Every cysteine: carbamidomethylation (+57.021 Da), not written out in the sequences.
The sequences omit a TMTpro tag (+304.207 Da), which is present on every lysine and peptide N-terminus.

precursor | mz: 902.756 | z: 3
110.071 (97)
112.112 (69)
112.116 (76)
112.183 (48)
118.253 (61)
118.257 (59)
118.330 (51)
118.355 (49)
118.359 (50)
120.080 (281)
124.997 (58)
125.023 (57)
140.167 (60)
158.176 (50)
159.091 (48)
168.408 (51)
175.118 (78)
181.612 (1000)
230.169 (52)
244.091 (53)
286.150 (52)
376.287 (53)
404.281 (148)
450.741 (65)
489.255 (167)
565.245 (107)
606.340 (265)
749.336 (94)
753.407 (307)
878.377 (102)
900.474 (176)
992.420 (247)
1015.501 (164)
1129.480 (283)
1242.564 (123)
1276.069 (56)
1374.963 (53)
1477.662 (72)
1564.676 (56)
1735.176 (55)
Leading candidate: VSDFFDQSSFLHNEMEWQR - 0.99
Modifications: only the fixed ones | Elemental formula: C115[13C]7H173N29[15N]2O37S | Measured neutral mass: 2705.246 Da | Order not fixed by the main ion series: S2-D3, Q7-F10, M15-E16, W17-Q18
Fragment matches: b4+ 753.41, y8+ 1129.48, immonium F 120.08, b3+ 606.34, y7+ 992.42, b5+ 900.47, y3+ 489.26, b6+ 1015.50, b1+ 404.28, y9+ 1242.56, y8++ 565.25, y6+ 878.38, immonium H 110.07, y5+ 749.34, y1+ 175.12, int(DQ) 244.09, a1+ 376.29, y2-NH3+ 286.15, immonium W 159.09

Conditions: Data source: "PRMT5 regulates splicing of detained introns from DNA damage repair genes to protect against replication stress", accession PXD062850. Biological source: Homo sapiens. Sample conditions: material: Merkel cell carcinoma cells. The digest was prepared with trypsin. Instrument: Orbitrap Eclipse (fragmentation by HCD).